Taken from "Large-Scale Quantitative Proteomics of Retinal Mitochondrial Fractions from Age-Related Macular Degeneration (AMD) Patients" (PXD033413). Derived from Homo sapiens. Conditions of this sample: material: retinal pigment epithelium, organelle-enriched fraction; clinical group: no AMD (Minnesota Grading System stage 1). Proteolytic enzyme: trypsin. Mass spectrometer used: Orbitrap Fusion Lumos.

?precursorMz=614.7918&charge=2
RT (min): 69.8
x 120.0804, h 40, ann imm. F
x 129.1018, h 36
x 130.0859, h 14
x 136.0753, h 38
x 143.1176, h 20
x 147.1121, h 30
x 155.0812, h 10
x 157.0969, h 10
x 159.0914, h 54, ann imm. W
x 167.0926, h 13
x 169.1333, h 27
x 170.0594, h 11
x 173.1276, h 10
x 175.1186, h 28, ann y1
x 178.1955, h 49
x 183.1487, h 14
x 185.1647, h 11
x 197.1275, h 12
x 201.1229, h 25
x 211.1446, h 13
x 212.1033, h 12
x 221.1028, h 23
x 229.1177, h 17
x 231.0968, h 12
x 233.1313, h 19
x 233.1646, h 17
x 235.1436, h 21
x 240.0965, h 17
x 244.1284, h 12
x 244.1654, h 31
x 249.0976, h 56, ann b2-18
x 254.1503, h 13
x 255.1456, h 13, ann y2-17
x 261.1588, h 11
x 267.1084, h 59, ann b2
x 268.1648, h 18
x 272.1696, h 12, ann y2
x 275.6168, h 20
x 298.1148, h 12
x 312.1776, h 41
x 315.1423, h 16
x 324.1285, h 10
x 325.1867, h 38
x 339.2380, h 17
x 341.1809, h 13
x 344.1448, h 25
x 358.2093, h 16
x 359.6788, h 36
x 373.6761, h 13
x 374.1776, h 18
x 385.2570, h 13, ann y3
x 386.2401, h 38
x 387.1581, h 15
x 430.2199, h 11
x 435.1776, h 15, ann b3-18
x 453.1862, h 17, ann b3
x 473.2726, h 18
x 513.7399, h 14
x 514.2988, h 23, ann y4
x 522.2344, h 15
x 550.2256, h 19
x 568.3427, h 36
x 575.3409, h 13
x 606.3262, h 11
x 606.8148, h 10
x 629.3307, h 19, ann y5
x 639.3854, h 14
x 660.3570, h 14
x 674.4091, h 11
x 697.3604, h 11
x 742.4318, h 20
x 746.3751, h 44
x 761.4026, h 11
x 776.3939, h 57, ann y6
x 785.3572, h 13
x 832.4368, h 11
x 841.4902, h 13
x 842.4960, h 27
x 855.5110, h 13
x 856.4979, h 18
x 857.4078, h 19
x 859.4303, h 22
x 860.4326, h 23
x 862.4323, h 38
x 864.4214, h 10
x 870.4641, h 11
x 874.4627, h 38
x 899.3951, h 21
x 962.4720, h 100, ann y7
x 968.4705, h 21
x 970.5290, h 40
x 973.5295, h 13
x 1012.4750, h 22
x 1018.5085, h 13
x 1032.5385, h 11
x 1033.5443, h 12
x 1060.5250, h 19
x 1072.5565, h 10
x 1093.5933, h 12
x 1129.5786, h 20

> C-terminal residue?
R, that is, arginine.

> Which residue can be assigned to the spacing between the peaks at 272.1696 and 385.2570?
Observed 113.0874, residue mass 113.0841, matched to leucine or isoleucine (L/I).

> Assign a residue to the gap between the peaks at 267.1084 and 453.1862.
The gap equals 186.0778 and corresponds to tryptophan (W), which has a residue mass of 186.0793.

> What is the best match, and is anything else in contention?
EHWFDELPR
Est. probability: 99%